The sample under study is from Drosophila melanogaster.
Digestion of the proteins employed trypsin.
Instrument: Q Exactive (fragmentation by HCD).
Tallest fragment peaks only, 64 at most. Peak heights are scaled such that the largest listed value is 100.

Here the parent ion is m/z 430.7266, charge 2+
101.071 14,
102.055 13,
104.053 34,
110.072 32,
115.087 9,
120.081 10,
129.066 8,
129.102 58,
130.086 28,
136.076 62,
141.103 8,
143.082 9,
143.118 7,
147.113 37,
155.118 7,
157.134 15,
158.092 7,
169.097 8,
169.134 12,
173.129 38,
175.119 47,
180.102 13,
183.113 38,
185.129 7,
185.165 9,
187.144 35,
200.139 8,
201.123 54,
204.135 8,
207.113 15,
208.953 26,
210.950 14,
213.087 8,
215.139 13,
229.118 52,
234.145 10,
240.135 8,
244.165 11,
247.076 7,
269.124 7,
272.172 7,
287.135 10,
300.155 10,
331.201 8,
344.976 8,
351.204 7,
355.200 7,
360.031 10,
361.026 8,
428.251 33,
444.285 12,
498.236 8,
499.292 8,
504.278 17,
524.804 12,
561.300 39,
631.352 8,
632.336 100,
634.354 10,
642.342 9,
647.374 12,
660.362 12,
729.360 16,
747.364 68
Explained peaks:
  175.119 y1 +R
  504.278 y4 +SIE
  561.300 y5 +G
  632.336 y6 +A
  747.364 y7 +D
  229.118 b2 +LD
  300.155 b3 +A
  158.092 y1-NH3
  287.135 y2-NH3
  729.360 y7-H2O
  201.123 a2
  102.055 imm(E)
Proposed sequence: LDAGSIER, 99%
Mods: none; Chemical formula: C35H61N11O14; Calculated mass: 859.4399 Da; Error: -1.5 ppm; Bonds covered: 5 of 7; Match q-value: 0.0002; Measured neutral mass: 859.439 Da; Stretches of unproven order: S5-E7